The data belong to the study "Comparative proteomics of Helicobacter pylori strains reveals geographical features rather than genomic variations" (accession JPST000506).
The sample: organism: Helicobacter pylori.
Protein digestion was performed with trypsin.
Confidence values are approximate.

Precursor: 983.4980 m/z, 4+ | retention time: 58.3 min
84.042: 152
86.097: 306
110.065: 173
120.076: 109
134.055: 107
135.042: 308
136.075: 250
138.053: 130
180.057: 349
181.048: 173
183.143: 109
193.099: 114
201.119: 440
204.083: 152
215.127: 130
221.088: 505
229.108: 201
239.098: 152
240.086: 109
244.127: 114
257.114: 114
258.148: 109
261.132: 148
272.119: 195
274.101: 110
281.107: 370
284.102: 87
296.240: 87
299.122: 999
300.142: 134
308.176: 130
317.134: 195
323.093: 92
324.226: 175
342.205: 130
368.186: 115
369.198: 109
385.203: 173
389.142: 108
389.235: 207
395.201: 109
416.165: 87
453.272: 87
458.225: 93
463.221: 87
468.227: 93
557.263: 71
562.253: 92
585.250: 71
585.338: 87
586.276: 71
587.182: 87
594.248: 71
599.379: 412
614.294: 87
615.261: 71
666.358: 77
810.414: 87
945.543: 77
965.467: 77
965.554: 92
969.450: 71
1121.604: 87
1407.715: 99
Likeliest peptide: unidentified